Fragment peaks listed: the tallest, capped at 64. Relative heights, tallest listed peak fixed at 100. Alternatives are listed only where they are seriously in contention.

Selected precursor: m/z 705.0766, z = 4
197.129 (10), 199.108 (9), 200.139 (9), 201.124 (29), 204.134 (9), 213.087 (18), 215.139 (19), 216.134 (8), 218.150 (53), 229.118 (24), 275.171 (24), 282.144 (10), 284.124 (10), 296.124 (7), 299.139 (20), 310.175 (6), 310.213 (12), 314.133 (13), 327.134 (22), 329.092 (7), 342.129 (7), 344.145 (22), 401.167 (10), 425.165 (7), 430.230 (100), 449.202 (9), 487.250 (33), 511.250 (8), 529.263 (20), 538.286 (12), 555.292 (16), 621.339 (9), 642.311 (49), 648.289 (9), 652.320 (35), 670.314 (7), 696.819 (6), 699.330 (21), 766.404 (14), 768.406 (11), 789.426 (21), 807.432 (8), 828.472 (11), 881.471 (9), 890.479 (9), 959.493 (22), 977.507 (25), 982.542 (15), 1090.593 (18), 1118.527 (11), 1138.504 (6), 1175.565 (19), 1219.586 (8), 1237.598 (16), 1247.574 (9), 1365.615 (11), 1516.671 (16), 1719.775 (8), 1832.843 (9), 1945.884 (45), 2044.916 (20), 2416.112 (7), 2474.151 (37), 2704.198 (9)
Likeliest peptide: IDDPTDSKPEDWDKPEH(cam)IPDPDAK
Match probability: 0.20
Other possibilities: IDDPTDSKPEDWDKPE(cam)HIPDPDAK (0.05); IDDPTDSKPEDWDKPEHIPD(cam)PDAK (0.05); anything else (0.70)
The peaks do not settle the modification site.
Measured neutral mass: 2816.277 Da
Assignments for the first candidate: y4 at 430.23; y2 at 218.15; y6 at 642.31; y16 at 1945.88; y21 at 2474.15; a2 at 201.12; b2 at 229.12; b3 at 344.15; b17-H2O at 2044.92; int. PTDSK at 529.26; y10 at 1175.57; int. DPT at 314.13; int. PTDS at 401.17; int. PDA at 284.12; y2-H2O at 200.14; y23 at 2704.20; y14 at 1719.78; int. PED at 342.13; int. DPT-H2O at 296.12; int. PDPD at 425.17

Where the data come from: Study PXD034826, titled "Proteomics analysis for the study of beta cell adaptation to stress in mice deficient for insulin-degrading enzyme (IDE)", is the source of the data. The sample derives from Mus musculus. Enzyme used for proteolysis: trypsin. Spectrometer: timsTOF. Fragment peaks have been charge-reduced to 1+ wherever their charge could be determined.